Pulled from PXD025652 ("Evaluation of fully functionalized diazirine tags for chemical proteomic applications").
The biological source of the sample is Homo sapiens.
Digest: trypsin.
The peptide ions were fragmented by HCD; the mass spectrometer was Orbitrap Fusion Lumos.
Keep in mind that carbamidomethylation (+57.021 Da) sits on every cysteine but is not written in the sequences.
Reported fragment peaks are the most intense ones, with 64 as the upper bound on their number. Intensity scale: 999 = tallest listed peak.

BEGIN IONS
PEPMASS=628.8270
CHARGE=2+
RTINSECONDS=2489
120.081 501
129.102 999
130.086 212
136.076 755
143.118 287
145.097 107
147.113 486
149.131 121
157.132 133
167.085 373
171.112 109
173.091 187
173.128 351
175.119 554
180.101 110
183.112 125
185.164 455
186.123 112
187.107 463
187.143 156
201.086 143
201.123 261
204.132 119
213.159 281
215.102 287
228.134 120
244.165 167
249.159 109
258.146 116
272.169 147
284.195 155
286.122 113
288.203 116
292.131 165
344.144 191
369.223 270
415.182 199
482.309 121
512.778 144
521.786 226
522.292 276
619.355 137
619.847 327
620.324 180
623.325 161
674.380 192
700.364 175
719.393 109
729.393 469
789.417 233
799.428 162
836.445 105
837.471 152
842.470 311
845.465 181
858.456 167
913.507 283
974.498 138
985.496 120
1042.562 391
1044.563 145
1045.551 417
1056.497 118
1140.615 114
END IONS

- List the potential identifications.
  1. DVEAIFSKYGK - very strong

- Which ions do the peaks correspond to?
  147.113 -> y1, 204.132 -> y2, 729.393 -> y6, 842.470 -> y7, 913.507 -> y8, 1042.562 -> y9, 521.786 -> y9++, 215.102 -> b2, 344.144 -> b3, 415.182 -> b4, 129.102 -> y1-H2O, 130.086 -> y1-NH3, 186.123 -> y2-H2O, 512.778 -> y9-H2O++, 187.107 -> a2, 620.324 -> prec-NH3++, 120.081 -> imm. F, 136.076 -> imm. Y, 522.292 -> y9++ M+1

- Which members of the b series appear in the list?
  b2, b3 and b4.